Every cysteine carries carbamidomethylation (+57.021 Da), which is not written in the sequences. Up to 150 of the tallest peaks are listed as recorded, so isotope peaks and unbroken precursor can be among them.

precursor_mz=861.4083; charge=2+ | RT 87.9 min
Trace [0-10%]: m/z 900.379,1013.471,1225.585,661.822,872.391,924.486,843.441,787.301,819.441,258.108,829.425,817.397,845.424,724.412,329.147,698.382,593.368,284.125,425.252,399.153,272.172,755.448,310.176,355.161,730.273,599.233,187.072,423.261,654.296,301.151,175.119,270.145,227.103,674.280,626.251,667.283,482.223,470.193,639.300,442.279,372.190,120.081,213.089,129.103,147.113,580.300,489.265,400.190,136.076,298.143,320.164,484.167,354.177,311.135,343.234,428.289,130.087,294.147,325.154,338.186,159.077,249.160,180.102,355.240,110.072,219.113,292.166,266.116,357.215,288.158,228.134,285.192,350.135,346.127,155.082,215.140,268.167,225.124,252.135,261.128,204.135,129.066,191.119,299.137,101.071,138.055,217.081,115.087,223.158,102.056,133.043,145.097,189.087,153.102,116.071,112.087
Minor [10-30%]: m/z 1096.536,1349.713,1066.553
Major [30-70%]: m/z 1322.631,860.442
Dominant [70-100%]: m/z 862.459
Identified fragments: y1 at 147.113, y2 at 310.176, y3 at 423.261, y5 at 593.368, y6 at 724.412, y8 at 924.486, y10 at 1096.536, y11 at 1225.585, y12 at 1322.631, y12^2 at 661.822, b2 at 187.072, b3 at 258.108, b4 at 329.147, y1-H2O at 129.103, y1-NH3 at 130.087, y2-H2O at 292.166, b4-H2O at 311.135, a2 at 159.077, a4 at 301.151, internal-PE at 227.103, internal-PEG-H2O at 266.116, internal-PEG at 284.125, internal-APE at 298.143, internal-APEG at 355.161, internal-PEGD at 399.153, internal-PEGDA at 470.193, internal-PEGDAE at 599.233, immonium E at 102.056, immonium Y at 136.076
Plausible peptides:
#1 GEAAAPEGDAEMGIIYK: 99%
Modifications: none
Chemical formula: C74H116N18O27S
Calculated monoisotopic mass: 1720.7978 Da
Precursor error: +2.5 ppm
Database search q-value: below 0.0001
Source protein: H(+)-transporting two-sector ATPase (BN1205_077490, B6KAW0)
Precursor neutral mass: 1720.802 Da

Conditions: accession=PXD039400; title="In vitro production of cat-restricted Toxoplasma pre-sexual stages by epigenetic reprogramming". The study's record names Homo sapiens and Toxoplasma gondii RH. Recorded for this sample: strain: RH AP2XII-1 mAID / AP2XI-2 mAID; material: infected human foreskin fibroblast cells; genotype: AP2XII-1 and AP2XI-2 conditional double knockdown (auxin-inducible degron); treatment: indole-3-acetic acid (AP2 depletion); time: 48 h; medium: DMEM with 10% fetal bovine serum. The peptides come from proteins digested with trypsin. Instrument | Q Exactive HF.